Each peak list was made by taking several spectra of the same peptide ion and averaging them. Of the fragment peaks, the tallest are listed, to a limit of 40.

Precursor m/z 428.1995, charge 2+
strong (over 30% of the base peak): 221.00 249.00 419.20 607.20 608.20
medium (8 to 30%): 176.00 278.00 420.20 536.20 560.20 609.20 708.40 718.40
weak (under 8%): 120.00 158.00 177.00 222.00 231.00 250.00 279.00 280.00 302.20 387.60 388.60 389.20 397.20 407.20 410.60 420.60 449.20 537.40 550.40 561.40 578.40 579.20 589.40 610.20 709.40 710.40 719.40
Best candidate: FTAEEMK (confident, 99%)
Molecular formula: C37H58N8O13S; Matched intensity: 74%; Residues whose order the peaks leave open: M6-K7
Peaks accounted for: {"a2": 221.00, "b2-H2O": 231.00, "b2": 249.00, "y2": 278.00, "b3-H2O": 302.20, "y3-H2O": 389.20, "y3": 407.20, "p-H2O²⁺": 419.20, "b4": 449.20, "y4": 536.20, "b5-H2O": 560.20, "b5": 578.40, "y5": 607.20, "y5 13C": 608.20, "y6": 708.40}

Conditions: The sample was taken from Danio rerio. MS2 fragmentation method: CID. Fragment tolerance: 0.5 m/z.